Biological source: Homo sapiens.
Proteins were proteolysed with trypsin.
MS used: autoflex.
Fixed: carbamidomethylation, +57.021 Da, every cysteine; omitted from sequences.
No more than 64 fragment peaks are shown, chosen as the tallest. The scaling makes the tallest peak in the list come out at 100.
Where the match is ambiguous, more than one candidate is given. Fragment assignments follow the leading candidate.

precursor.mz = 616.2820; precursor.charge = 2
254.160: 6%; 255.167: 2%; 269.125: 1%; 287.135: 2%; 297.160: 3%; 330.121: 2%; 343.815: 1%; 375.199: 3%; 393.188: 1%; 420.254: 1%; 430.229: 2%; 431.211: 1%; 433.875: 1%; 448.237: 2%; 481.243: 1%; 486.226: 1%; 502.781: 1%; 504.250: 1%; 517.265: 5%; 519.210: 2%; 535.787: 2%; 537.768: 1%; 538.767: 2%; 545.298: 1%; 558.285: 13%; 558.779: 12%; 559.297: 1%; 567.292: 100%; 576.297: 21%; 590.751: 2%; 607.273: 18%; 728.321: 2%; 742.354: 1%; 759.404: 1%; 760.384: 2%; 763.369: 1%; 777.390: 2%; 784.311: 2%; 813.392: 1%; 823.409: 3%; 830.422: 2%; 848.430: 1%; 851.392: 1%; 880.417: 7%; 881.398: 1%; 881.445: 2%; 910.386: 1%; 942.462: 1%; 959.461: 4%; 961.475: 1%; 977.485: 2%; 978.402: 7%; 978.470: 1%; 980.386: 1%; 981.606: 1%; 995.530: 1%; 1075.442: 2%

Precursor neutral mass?
By the relation M = (m/z − 1.00728) × 2, M is 1230.549 Da.

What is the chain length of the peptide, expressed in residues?
10 residues in total.

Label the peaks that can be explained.
- y3 +AER, 375.199
- y4 +E, 504.250
- y6 +S[Phospho]L, 784.311
- y8 +GH, 978.402
- y9 +P, 1075.442
- b2 +RP, 254.160
- b4 +GH, 448.237
- b6 +S[Phospho]L, 728.321
- y2-NH3, 287.135
- y4-H2O, 486.226
- y7-H3PO4, 823.409
- y8-H3PO4, 880.417
- y9-H3PO4, 977.485
- b4-H2O, 430.229
- b4-NH3, 431.211
- b5-H3PO4, 517.265
- b7-H3PO4, 759.404
- b8-H3PO4, 830.422
- b8-H2O, 910.386
- b9-H3PO4, 959.461
- p-H3PO4 2+, 567.292
- p-H2O 2+, 607.273

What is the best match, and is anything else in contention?
RPGHS[Phospho]LEAER
Match confidence: almost certain, 99%